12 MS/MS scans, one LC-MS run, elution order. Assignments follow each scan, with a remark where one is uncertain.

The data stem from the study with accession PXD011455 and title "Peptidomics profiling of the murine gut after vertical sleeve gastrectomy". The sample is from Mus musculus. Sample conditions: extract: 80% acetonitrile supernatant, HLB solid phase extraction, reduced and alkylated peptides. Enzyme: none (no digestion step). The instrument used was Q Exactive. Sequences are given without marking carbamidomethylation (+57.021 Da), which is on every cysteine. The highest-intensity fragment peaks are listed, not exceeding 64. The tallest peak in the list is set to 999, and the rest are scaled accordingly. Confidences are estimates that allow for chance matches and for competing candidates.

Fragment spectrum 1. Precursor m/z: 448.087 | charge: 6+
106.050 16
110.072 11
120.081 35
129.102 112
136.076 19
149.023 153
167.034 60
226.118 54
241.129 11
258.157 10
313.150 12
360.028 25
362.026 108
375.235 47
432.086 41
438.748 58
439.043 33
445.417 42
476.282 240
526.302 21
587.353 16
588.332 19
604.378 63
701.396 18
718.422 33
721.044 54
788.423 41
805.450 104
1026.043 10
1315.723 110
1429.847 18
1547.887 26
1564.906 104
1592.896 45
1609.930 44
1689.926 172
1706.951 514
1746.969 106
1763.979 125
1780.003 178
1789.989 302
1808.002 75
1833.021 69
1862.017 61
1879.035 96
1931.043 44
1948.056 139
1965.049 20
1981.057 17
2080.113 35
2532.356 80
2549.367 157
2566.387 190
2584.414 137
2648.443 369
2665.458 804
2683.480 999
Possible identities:
1. VQRLTYRRRLSYNTASNKTRLS [0.99]
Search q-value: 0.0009
What each peak is: 106.050 y1+; 136.076 immonium Y; 375.235 y3+; 438.748 y8++; 476.282 y4+; 587.353 y5-NH3+; 604.378 y5+; 701.396 y6-NH3+; 718.422 y6+; 788.423 y7-NH3+; 805.450 y7+; 1429.847 b11+; 1689.926 b13-NH3+; 1706.951 b13+; 1780.003 a14+; 1789.989 b14-H2O+; 1808.002 b14+; 1862.017 b15-NH3+; 1879.035 b15+; 1948.056 b16-H2O+; 2080.113 b17+; 2566.387 y21-H2O+; 2584.414 y21+; 2683.480 precursor+

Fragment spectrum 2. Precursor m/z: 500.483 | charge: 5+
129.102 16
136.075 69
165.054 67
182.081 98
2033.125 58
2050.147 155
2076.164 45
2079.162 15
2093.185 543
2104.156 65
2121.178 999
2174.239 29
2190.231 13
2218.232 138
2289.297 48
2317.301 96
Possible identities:
1. RVHRLLRKGNYSERVGAGAPVY [0.60]
2. something unlisted [0.40]
What each peak is: 136.075 immonium Y; 182.081 y1+; 2033.125 b18-NH3+; 2050.147 b18+; 2093.185 a19+; 2104.156 b19-NH3+; 2121.178 b19+; 2190.231 a20+; 2218.232 b20+; 2289.297 a21+; 2317.301 b21+

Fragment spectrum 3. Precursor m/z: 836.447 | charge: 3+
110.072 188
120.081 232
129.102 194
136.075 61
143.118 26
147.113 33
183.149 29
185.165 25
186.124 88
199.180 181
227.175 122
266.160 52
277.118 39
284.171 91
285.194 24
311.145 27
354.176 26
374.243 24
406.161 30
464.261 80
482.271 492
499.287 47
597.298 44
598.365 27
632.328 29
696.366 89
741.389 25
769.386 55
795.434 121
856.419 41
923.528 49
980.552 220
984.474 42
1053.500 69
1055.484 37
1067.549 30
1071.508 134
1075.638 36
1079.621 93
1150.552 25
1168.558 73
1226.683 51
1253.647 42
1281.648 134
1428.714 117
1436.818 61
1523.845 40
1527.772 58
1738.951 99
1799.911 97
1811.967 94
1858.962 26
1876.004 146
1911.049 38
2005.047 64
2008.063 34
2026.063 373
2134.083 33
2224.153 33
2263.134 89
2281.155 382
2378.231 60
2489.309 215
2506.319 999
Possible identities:
1. IIFEEHSQSPLFVGKVVDPTHK [0.99]
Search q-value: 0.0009
What each peak is: 110.072 immonium H; 120.081 immonium F; 129.102 y1-H2O+; 147.113 y1+; 186.124 internal GK; 199.180 a2+; 227.175 b2+; 266.160 y2-H2O+; 277.118 internal FE; 284.171 y2+; 374.243 b3+; 406.161 internal FEE; 464.261 y4-H2O+; 482.271 y4+; 597.298 y5+; 632.328 b5+; 696.366 y6+; 741.389 a6+; 769.386 b6+; 795.434 y7+; 856.419 b7+; 923.528 y8+; 980.552 y9+; 984.474 b8+; 1053.500 b9-H2O+; 1067.549 y19++; 1071.508 b9+; 1079.621 y10+; 1150.552 b10-H2O+; 1168.558 b10+; 1226.683 y11+; 1253.647 a11+; 1281.648 b11+; 1428.714 b12+; 1436.818 y13+; 1523.845 y14+; 1527.772 b13+; 1738.951 y16+; 1811.967 b16+; 1858.962 y17-NH3+; 1876.004 y17+; 1911.049 b17+; 2005.047 y18+; 2008.063 b18-H2O+; 2026.063 b18+; 2134.083 y19+; 2224.153 b20+; 2263.134 y20-H2O+; 2281.155 y20+

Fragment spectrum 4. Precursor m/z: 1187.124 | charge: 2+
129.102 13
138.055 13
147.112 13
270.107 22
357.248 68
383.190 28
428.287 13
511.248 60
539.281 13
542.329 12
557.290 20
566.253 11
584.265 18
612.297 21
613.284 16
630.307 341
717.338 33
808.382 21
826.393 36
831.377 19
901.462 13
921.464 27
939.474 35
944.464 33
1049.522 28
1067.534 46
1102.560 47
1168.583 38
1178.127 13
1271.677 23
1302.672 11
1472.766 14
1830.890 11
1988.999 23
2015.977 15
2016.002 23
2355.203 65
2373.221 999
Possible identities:
1. ITRIFNNGADLSGITEENAPLK [0.90]
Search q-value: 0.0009
What each peak is: 129.102 y1-H2O+; 147.112 y1+; 357.248 y3+; 428.287 y4+; 542.329 y5+; 901.462 y8+; 1102.560 b10+; 1178.127 precursor-H2O++; 1271.677 y12+; 1302.672 b12+; 1472.766 b14+; 2373.221 precursor+

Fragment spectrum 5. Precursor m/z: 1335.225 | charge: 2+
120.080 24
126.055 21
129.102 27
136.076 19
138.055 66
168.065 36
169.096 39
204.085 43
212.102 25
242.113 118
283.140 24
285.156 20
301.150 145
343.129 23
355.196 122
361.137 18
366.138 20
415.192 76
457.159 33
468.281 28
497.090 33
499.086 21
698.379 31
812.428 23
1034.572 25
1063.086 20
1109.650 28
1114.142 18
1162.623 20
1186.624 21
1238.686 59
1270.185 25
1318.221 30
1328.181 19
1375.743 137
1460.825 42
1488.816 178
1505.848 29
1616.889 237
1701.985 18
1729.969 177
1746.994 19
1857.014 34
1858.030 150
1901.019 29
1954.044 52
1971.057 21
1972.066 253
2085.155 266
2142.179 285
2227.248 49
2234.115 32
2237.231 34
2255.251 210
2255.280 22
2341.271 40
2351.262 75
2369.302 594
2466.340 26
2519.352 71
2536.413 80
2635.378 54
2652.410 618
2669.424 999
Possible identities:
1. (ac)-AQILPIRFQEHLQLQNLGINPAN [0.99]
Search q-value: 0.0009
What each peak is: 120.080 immonium F; 169.096 internal PA; 212.102 internal NP; 242.113 b2+; 283.140 y3-H2O+; 285.156 internal NLG; 301.150 y3+; 355.196 b3+; 415.192 y4+; 468.281 b4+; 698.379 y7+; 812.428 y8+; 1034.572 b17-NH3++; 1063.086 b18-NH3++; 1109.650 b9+; 1238.686 b10+; 1270.185 y22-NH3++; 1375.743 b11+; 1460.825 a12+; 1488.816 b12+; 1616.889 b13+; 1701.985 a14+; 1729.969 b14+; 1858.030 b15+; 1954.044 b16-H2O+; 1972.066 b16+; 2085.155 b17+; 2142.179 b18+; 2237.231 b19-H2O+; 2369.302 b20+; 2466.340 b21+

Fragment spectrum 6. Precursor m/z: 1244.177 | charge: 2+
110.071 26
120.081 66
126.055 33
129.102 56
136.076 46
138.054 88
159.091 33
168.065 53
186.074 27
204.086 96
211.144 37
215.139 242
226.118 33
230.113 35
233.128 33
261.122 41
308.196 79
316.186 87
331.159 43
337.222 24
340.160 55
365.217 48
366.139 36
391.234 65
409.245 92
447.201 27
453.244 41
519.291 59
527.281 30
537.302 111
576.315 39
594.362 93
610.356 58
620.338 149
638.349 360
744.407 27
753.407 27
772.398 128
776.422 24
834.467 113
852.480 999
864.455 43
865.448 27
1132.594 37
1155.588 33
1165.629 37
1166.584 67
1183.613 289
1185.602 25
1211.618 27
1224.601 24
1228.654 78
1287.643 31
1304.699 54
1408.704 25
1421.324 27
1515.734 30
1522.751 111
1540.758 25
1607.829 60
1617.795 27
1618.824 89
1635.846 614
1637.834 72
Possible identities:
1. YPFPGPIPNSLPQNIPPLTQTPV [0.90]
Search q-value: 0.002
What each peak is: 120.081 immonium F; 136.076 immonium Y; 211.144 internal PI; 215.139 y2+; 226.118 internal PQ; 230.113 internal TQ; 233.128 a2+; 261.122 b2+; 308.196 internal PIP; 316.186 y3+; 331.159 internal TQT; 340.160 internal PQN; 365.217 internal PGPI; 409.245 internal PPLT; 453.244 internal LPQN; 527.281 y5-H2O+; 537.302 internal PPLTQ; 576.315 internal PGPIPN; 638.349 internal PPLTQT; 744.407 a7+; 772.398 b7+; 834.467 y8-H2O+; 852.480 y8+; 1166.584 b11-NH3+; 1183.613 b11+; 1304.699 y12+; 1408.704 b13+; 1522.751 b14+; 1618.824 b15-NH3+; 1635.846 b15+

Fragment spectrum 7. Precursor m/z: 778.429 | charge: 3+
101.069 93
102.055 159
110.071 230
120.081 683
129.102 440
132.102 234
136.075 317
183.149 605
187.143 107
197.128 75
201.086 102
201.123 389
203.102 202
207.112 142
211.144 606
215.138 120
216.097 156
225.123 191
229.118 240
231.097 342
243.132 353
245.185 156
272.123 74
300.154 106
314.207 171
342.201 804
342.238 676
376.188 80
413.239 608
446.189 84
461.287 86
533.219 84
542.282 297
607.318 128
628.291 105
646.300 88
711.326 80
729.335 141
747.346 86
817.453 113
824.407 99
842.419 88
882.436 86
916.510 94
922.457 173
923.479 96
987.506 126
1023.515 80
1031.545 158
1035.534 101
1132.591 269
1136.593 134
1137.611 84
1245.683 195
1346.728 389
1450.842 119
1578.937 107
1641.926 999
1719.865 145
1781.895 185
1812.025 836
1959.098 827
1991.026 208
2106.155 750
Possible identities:
1. TESQSLTLTDVENLHLPLPLL [0.90]
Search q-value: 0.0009
What each peak is: 102.055 immonium E; 110.071 immonium H; 132.102 y1+; 203.102 a2+; 231.097 b2+; 245.185 y2+; 342.238 y3+; 446.189 b4+; 533.219 b5+; 628.291 b6-H2O+; 646.300 b6+; 729.335 b7-H2O+; 747.346 b7+; 842.419 b8-H2O+; 882.436 b16-H2O++; 987.506 b18-H2O++; 1781.895 b16+

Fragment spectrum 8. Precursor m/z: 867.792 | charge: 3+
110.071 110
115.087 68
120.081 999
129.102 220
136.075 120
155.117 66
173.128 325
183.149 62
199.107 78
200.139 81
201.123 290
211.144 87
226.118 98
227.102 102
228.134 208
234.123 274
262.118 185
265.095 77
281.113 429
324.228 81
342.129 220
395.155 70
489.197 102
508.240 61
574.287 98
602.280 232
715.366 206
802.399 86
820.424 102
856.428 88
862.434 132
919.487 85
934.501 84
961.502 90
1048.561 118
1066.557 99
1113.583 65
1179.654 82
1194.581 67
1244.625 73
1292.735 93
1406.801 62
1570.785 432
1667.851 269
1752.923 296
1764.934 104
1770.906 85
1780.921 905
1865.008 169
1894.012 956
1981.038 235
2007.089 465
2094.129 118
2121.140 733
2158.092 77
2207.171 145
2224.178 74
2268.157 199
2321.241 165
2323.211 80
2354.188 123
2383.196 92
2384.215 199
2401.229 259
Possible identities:
1. LSPEDFLIFVKATGHDPIILNFD [0.90]
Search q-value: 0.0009
What each peak is: 110.071 immonium H; 120.081 immonium F; 173.128 a2+; 201.123 b2+; 281.113 y2+; 324.228 internal PII; 342.129 internal PED; 395.155 y3+; 489.197 internal PEDF; 508.240 y4+; 602.280 internal PEDFL; 715.366 internal PEDFLI; 802.399 b7+; 1244.625 y22++; 1770.906 b16+; 1981.038 b18+; 2094.129 b19+; 2158.092 y19-NH3+; 2321.241 b21+; 2384.215 y21-NH3+; 2401.229 y21+

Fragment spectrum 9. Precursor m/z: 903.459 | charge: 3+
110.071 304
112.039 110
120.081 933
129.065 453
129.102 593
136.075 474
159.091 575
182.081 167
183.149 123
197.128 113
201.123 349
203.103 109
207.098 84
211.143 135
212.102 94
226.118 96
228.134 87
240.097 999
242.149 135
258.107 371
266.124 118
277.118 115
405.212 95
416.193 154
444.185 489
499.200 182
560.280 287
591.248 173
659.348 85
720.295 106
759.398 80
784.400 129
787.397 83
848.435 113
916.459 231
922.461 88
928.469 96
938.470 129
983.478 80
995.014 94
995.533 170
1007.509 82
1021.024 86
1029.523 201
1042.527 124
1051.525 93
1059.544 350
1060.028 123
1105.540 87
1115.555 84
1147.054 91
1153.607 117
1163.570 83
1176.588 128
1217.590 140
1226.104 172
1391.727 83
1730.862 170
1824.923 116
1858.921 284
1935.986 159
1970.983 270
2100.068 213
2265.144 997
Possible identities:
1. (ac)-SQWFELQQLDSKFLEQVHQLY [0.90]
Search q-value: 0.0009
What each peak is: 110.071 immonium H; 120.081 immonium F; 136.075 immonium Y; 159.091 immonium W; 182.081 y1+; 228.134 internal QV; 240.097 b2-H2O+; 242.149 internal LQ; 258.107 b2+; 266.124 internal HQ; 277.118 internal FE; 405.212 y3-H2O+; 416.193 a3+; 444.185 b3+; 560.280 y4+; 591.248 b4+; 659.348 y5+; 720.295 b5+; 787.397 y6+; 916.459 y7+; 938.470 y15++; 995.014 y16++; 1029.523 y8+; 1059.544 y17++; 1176.588 y9+; 1217.590 y19-NH3++; 1226.104 y19++; 1391.727 y11+; 1730.862 y14-NH3+; 1858.921 y15-NH3+; 2100.068 y17-H2O+; 2265.144 y18+

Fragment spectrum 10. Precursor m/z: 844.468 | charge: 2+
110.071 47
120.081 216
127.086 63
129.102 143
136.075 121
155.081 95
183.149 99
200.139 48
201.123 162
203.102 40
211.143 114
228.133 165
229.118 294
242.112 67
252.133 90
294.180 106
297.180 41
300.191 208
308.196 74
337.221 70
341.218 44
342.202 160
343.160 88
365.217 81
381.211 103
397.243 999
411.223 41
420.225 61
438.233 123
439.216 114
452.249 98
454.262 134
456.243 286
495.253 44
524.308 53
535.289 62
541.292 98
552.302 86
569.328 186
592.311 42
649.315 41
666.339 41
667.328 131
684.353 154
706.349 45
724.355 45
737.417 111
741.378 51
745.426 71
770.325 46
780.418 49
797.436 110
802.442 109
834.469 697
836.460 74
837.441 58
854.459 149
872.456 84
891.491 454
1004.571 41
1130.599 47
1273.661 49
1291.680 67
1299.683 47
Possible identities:
1. DLLNLDLGPPVSGPPLA [0.99]
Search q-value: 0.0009
What each peak is: 127.086 internal GP-CO; 155.081 internal GP; 183.149 internal PL-CO; 200.139 internal LN-CO; 201.123 a2+; 211.143 internal PL; 228.133 internal LN; 229.118 b2+; 242.112 internal SGP; 252.133 internal GPP; 294.180 internal PPV; 300.191 y3+; 308.196 internal PPL; 341.218 internal LLN; 342.202 b3+; 343.160 internal NLD; 365.217 internal LGPP; 381.211 internal PPVS; 397.243 y4+; 438.233 b4-H2O+; 439.216 b4-NH3+; 454.262 y5+; 456.243 b4+; 535.289 internal PPVSGP; 541.292 y6+; 552.302 b5-NH3+; 569.328 b5+; 666.339 b6-H2O+; 667.328 b6-NH3+; 684.353 b6+; 737.417 y8+; 780.418 b7-NH3+; 797.436 b7+; 834.469 y9+; 854.459 b8+; 891.491 y10+; 1004.571 y11+; 1130.599 b11-NH3+; 1291.680 b13+

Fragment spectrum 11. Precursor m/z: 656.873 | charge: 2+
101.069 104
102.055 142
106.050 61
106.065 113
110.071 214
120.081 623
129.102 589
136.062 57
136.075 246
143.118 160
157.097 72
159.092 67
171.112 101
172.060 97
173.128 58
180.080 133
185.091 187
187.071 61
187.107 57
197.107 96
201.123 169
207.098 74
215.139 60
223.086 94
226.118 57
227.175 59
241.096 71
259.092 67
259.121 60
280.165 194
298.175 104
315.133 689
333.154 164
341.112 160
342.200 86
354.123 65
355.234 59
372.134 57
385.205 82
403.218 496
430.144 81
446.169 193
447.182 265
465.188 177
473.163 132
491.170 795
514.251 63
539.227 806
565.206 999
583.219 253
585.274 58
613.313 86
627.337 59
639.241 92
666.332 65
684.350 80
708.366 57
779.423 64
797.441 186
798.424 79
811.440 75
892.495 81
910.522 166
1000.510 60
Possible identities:
1. AVGDLLDLIPSLS [0.90]
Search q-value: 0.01
What each peak is: 106.050 y1+; 143.118 a2+; 171.112 b2+; 201.123 y2-H2O+; 385.205 y4-H2O+; 403.218 y4+; 684.350 b7+; 779.423 b8-H2O+; 797.441 b8+; 910.522 b9+

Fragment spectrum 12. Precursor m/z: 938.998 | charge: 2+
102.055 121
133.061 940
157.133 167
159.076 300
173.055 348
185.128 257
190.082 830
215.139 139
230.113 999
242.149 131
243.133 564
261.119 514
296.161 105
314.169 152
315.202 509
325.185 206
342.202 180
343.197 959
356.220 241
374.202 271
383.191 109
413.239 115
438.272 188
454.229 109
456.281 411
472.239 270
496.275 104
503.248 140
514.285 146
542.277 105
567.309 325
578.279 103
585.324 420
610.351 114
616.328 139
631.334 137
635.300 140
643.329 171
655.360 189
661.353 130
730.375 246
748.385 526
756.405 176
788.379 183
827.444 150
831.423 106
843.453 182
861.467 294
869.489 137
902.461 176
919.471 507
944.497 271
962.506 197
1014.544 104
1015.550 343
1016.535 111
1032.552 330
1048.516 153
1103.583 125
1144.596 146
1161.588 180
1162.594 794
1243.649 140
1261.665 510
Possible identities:
1. SAAILEYLTAEVLELAGN [0.99]
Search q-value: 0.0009
What each peak is: 102.055 immonium E; 133.061 y1+; 157.133 internal AI-CO; 159.076 b2+; 173.055 y2-NH3+; 185.128 internal AI; 190.082 y2+; 215.139 internal LT; 230.113 b3+; 242.149 internal LAG; 243.133 internal LE; 261.119 y3+; 296.161 internal ELA-H2O; 314.169 internal ELA; 315.202 a4+; 325.185 b4-H2O+; 342.202 internal EVL; 343.197 b4+; 356.220 internal ILE; 374.202 y4+; 413.239 internal AEVL; 438.272 b5-H2O+; 456.281 b5+; 503.248 y5+; 567.309 b6-H2O+; 585.324 b6+; 616.328 y6+; 730.375 b7-H2O+; 748.385 b7+; 843.453 b8-H2O+; 861.467 b8+; 1015.550 b10-H2O+; 1144.596 b11-H2O+; 1162.594 b11+; 1243.649 b12-H2O+; 1261.665 b12+